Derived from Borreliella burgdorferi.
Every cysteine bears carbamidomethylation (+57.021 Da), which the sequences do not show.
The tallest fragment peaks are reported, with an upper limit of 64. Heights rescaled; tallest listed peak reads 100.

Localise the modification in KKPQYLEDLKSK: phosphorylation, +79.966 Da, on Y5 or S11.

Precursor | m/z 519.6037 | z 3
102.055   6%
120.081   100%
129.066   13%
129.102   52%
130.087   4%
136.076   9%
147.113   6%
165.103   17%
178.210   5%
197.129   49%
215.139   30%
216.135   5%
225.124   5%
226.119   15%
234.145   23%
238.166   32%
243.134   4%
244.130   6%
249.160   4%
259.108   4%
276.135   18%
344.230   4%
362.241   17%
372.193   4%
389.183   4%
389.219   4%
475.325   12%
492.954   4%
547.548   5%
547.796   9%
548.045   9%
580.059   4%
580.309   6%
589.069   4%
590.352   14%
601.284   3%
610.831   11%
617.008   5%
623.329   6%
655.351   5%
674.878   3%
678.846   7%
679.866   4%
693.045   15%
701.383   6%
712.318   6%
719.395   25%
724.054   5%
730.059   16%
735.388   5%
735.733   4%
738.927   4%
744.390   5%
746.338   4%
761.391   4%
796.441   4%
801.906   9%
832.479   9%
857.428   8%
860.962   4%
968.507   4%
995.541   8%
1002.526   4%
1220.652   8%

The modification sits at Y5, so the peptide is KKPQY[Phospho]LEDLKSK. With the modification on Y5 there is a fit to y2+ at 234.145, y4++ at 238.166 and y6+ at 719.395; with it on S11 there is not.

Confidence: confident, 99%
Peak identities:
m/z 129.102: b2++
m/z 238.166: y4++
m/z 719.395: y6+
m/z 234.145: y2+
m/z 362.241: y3+
m/z 590.352: y5+
m/z 475.325: y4+
m/z 136.076: Imm-Y
m/z 832.479: y7+
m/z 147.113: y1+
m/z 102.055: Imm-E
m/z 701.383: y6-H2O+
m/z 216.135: y2-H2O+
m/z 344.230: y3-H2O+
m/z 130.087: y1-NH3+